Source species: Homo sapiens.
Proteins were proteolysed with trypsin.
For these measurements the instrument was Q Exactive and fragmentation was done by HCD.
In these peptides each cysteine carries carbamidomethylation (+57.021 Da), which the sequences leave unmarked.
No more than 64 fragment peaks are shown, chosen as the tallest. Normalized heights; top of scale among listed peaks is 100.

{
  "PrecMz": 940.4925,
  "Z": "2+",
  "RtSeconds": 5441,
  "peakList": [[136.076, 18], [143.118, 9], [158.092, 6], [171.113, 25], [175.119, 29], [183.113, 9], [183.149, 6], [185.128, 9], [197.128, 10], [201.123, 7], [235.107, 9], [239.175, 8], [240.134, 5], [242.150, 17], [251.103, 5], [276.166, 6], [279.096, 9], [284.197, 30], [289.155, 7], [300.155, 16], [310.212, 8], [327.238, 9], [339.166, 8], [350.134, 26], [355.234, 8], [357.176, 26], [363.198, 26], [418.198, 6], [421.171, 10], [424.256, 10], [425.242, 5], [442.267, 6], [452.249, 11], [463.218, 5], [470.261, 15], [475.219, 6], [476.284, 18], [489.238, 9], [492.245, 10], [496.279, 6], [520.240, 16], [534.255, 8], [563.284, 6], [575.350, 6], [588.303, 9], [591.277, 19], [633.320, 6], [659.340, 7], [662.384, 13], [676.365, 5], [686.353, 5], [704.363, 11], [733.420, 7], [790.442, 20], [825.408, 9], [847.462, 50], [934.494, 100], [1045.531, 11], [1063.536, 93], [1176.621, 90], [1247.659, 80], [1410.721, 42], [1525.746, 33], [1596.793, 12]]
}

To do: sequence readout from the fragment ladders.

The precursor's neutral mass is 1878.970 Da, given m/z 940.4925 and charge 2+.

Here is the y series, read from the C-terminus and starting from water plus a proton (19.018):
y1 175.119: +156.101 = R
y2 276.166: +101.047 = T
y3 363.198: +87.032 = S
y4 476.284: +113.086 = L/I
y5 575.350: +99.066 = V
y6 662.384: +87.034 = S
y7 733.420: +71.036 = A
y8 790.442: +57.022 = G
y9 847.462: +57.020 = G
y10 934.494: +87.032 = S
y11 1063.536: +129.042 = E
y12 1176.621: +113.085 = L/I
y13 1247.659: +71.038 = A
y14 1410.721: +163.062 = Y
y15 1525.746: +115.025 = D
y16 1596.793: +71.047 = A
Subtracting the last y ion from MH+: 283.18 = residues left unassigned

Series: b; read from: N-terminus; start: a proton (1.007):
b2 171.113: +170.106 = a gap that fits A + V, or G + L/I (order open)
b3 284.197: +113.084 = L/I
b4 355.234: +71.037 = A
b5 470.261: +115.027 = D
b6 633.320: +163.059 = Y
b7 704.363: +71.043 = A

Combined: (170.106 Da)LADYALESGGASVLSTR. These steps give only the mass of each gap. L is written for L/I.

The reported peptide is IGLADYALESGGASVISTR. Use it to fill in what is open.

170.106 Da is IG, whose residues add up to 170.106.
The peptide's calculated mass is 1878.969 Da.

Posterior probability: 99%
Fragment assignments: {"y1": 175.119, "y2": 276.166, "y3": 363.198, "y4": 476.284, "y5": 575.350, "y6": 662.384, "y7": 733.420, "y8": 790.442, "y9": 847.462, "y10": 934.494, "y11": 1063.536, "y12": 1176.621, "y13": 1247.659, "y14": 1410.721, "y15": 1525.746, "y16": 1596.793, "b2": 171.113, "b3": 284.197, "b4": 355.234, "b5": 470.261, "b6": 633.320, "b7": 704.363, "y1-NH3": 158.092, "y11-H2O": 1045.531, "b5-H2O": 452.249, "b7-H2O": 686.353, "a2": 143.118, "a4": 327.238, "a5": 442.267, "a7": 676.365, "int. IS-H2O": 183.113, "int. LA": 185.128, "int. IS": 201.123, "int. YA": 235.107, "int. GLA": 242.150, "int. DY-CO": 251.103, "int. DY": 279.096, "int. LAD": 300.155, "int. ADY": 350.134, "int. GLAD": 357.176, "int. ADYA": 421.171, "int. LADY": 463.218, "imm Y": 136.076}